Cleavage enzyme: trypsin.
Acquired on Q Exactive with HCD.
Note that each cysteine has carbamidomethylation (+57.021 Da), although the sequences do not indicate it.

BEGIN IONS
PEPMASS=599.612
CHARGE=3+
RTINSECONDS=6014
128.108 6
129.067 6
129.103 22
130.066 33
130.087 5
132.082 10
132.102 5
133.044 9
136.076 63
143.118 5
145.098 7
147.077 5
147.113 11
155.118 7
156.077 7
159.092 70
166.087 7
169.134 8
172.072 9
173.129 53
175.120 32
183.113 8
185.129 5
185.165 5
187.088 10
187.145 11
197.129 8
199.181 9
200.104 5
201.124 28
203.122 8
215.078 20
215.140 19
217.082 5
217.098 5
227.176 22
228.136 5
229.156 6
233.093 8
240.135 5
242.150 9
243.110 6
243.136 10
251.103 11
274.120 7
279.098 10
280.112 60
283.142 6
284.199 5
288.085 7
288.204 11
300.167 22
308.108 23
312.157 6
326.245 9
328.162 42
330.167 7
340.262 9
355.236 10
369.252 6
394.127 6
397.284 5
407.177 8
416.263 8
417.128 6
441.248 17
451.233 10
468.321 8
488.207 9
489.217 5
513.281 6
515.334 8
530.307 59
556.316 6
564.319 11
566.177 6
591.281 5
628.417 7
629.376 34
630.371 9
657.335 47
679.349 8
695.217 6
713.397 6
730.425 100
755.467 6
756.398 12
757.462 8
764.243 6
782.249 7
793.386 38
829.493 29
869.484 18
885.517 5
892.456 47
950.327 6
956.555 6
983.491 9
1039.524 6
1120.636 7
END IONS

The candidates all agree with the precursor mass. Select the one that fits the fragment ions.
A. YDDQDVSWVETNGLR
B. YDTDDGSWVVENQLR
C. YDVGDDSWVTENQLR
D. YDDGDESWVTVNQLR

D: YDDGDESWVTVNQLR. Ion matches (b and y): 4 for A, 5 for B, 5 for C and 12 for D.

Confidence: very high
Annotated peaks: 175.12: y1 | 288.20: y2 | 416.26: y3 | 530.31: y4 | 629.38: y5 | 730.43: y6 | 829.49: y7 | 279.10: b2 | 394.13: b3 | 566.18: b5 | 695.22: b6 | 782.25: b7 | 513.28: y4-NH3 | 713.40: y6-NH3 | 764.24: b7-H2O | 950.33: b8-H2O | 251.10: a2 | 288.09: internal DDG | 417.13: internal DGDE | 136.08: imm(Y) | 159.09: imm(W)